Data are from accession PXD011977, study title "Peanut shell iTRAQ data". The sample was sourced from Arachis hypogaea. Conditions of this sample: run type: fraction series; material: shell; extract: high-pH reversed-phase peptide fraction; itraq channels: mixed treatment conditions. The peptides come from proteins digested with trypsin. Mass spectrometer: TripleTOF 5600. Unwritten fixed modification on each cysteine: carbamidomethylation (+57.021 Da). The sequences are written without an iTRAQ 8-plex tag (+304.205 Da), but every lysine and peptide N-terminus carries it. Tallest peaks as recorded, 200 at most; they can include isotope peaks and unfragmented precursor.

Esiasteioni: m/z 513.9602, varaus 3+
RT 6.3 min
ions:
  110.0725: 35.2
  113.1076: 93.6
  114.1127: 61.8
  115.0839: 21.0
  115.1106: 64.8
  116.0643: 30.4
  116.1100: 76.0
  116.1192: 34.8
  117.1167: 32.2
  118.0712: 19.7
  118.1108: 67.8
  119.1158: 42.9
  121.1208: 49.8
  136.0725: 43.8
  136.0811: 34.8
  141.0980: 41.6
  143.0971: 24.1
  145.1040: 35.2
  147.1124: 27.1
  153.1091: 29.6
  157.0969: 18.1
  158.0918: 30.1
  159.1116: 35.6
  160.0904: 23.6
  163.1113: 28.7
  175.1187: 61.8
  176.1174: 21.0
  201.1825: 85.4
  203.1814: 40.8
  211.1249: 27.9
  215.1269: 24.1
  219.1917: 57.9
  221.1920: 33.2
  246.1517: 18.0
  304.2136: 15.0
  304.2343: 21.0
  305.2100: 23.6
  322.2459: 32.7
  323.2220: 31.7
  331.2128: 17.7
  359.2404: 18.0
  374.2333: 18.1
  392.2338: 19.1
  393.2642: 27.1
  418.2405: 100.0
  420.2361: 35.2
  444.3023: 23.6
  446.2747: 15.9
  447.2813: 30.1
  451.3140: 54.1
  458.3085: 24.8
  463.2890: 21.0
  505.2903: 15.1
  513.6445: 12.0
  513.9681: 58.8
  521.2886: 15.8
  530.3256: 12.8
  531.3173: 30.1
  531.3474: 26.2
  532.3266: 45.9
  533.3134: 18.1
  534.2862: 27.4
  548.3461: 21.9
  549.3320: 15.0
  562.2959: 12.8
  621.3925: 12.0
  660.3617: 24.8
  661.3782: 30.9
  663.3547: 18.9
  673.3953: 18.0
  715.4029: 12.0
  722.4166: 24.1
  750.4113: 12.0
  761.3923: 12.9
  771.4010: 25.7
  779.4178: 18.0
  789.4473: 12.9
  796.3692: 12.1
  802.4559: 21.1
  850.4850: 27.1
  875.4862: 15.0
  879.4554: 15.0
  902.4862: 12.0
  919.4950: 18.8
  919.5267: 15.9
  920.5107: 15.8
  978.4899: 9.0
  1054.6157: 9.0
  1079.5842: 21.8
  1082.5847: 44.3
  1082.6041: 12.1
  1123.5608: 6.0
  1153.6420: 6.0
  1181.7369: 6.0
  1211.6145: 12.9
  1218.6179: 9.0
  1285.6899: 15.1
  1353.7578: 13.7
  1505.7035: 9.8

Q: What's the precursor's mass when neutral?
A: Applying (m/z − 1.00728) × 3 yields 1538.859 Da.

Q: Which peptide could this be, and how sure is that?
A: RTQAGTYVIAR
Match confidence: 99%

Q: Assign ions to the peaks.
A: 175.1187: y(1), 359.2404: y(3), 458.3085: y(4), 722.4166: y(6), 850.4850: y(8), 1079.5842: y(10), 919.5267: b(6), 1082.5847: b(7), 158.0918: y(1)-17, 673.3953: b(3)-17, 513.9681: precursor(3+), 305.2100: tag ion, 113.1076: reporter ion, 114.1127: reporter ion, 115.1106: reporter ion, 116.1100: reporter ion, 116.1192: reporter ion, 117.1167: reporter ion, 118.1108: reporter ion, 119.1158: reporter ion, 121.1208: reporter ion

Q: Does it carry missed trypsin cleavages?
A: After R1; 1 in total.

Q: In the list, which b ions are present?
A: b6 and b7.

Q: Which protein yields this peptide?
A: Probable glutamyl endopeptidase, chloroplastic (Ahy_A06g027117, A0A445CMP0), residues 579 to 589.